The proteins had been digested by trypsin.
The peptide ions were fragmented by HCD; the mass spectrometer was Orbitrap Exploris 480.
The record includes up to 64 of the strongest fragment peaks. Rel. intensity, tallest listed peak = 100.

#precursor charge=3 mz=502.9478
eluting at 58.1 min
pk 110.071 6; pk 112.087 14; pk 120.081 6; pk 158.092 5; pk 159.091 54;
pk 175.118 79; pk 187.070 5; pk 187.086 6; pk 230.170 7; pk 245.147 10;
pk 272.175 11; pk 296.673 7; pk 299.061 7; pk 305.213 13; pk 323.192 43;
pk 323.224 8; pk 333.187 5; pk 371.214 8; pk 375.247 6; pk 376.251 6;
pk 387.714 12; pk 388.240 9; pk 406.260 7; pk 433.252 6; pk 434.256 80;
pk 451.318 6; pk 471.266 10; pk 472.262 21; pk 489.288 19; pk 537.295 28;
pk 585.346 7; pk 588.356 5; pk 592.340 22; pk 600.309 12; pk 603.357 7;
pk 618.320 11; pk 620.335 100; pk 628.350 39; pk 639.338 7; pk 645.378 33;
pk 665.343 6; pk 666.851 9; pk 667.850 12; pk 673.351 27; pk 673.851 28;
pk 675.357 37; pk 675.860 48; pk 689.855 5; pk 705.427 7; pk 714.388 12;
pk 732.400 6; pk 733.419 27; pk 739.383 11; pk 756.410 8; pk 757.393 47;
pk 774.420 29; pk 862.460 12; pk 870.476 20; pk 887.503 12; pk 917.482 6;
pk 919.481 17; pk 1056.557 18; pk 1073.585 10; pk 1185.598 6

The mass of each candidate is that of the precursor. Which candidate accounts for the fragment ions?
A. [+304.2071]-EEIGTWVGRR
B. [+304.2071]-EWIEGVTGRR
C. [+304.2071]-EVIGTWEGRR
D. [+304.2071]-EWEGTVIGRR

It's B: [+304.2071]-EWIEGVTGRR.

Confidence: 99%
Peak assignments: 175.118 y1, 388.240 y3, 489.288 y4, 245.147 y4(2+), 588.356 y5, 645.378 y6, 323.192 y6(2+), 774.420 y7, 387.714 y7(2+), 887.503 y8, 1073.585 y9, 537.295 y9(2+), 434.256 b1, 620.335 b2, 733.419 b3, 862.460 b4, 919.481 b5, 158.092 y1-17, 371.214 y3-17, 472.262 y4-17, 628.350 y6-17, 756.410 y7-18, 757.393 y7-17, 870.476 y8-17, 1056.557 y9-17, 406.260 a1, 592.340 a2, 705.427 a3, 187.070 int. EG, 112.087 immonium R-17, 159.091 immonium W, 305.213 tag ion